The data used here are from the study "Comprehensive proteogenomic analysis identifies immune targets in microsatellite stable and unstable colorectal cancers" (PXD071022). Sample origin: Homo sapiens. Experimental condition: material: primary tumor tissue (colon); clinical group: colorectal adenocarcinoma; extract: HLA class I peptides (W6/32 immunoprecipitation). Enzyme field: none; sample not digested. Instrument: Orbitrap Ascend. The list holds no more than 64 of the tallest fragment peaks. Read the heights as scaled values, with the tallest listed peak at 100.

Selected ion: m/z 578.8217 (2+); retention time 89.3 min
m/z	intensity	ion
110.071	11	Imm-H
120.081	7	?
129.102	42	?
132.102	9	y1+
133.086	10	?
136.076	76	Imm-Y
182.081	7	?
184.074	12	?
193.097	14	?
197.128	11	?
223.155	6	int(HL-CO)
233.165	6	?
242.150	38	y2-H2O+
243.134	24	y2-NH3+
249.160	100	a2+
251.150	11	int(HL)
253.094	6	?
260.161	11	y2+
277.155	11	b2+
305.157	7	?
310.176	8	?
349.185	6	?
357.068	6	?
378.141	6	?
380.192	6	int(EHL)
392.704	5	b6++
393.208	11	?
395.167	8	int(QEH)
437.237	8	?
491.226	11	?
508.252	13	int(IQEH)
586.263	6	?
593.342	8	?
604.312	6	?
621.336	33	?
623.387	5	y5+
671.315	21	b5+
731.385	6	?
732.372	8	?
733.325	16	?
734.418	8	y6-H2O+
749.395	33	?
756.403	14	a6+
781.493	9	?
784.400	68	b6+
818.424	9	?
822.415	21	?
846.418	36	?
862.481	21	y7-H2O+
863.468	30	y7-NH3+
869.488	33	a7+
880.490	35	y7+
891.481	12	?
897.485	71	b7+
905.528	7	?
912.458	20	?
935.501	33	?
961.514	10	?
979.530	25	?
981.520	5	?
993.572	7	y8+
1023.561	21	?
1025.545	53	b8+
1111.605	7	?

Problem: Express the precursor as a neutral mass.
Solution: The expression (m/z − 1.00728) × 2 evaluates to 1155.629 Da.

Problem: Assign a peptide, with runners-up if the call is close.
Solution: YIQEHLLQI
How sure: confident, 99%
Apparently also in the isolation window: GYLHDFLKY (2+), giving y1+ 182.081, y2+ 310.176, b5+ 586.263, y6+ 822.415, b7+ 846.418, y7+ 935.501